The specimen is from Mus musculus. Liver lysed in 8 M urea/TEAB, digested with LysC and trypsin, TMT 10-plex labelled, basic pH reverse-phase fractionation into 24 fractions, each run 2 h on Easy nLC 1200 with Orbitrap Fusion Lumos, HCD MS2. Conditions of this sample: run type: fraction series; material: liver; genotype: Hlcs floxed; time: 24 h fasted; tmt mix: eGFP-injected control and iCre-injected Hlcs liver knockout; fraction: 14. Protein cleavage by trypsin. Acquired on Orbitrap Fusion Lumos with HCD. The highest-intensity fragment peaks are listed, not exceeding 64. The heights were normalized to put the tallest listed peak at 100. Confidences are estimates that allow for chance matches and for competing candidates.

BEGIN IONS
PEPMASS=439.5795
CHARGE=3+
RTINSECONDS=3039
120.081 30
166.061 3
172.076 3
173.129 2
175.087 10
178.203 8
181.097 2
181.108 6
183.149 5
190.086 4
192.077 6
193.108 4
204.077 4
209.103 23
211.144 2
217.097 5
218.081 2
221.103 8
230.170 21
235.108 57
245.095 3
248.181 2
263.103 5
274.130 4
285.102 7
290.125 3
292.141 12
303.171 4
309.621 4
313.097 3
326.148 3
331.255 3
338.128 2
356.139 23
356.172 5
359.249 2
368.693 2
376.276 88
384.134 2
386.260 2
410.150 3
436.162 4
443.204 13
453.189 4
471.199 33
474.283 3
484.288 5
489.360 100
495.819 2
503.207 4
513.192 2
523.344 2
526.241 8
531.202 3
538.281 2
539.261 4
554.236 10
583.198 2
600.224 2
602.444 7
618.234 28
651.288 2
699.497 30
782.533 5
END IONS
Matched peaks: {"imm. F": 120.08, "int. AH-CO": 181.11, "int. PL-CO": 183.15, "int. AH": 209.10, "int. PL": 211.14, "whole tag": 230.17, "a2+": 235.11, "b2-H2O+": 245.10, "b2+": 263.10, "int. HM[Oxidation]": 285.10, "b5++": 309.62, "int. AHM[Oxidation]": 356.14, "int. FAH": 356.17, "y1-NH3+": 359.25, "y1+": 376.28, "a4+": 443.20, "b4-H2O+": 453.19, "b4+": 471.20, "y2+": 489.36, "int. FAHM[Oxidation]": 503.21, "b5-CH4SO+": 554.24, "b5-H2O+": 600.22, "y3+": 602.44, "b5+": 618.23, "b6-CH4SO+": 651.29, "y4+": 699.50, "y5-CH4SO+": 782.53}
Likeliest peptide: DFAHM[Oxidation]PLLK[TMT6plex] - 99%
Chemical formula: C58[13C]4H98N13[15N]O15S
Theoretical neutral mass: 1315.7161 Da
Share of listed intensity explained: 78%
Bonds covered: 6 of 8
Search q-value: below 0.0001
Protein: Sterol 26-hydroxylase, mitochondrial (Cyp27a1, Q9DBG1)
Location: 381-389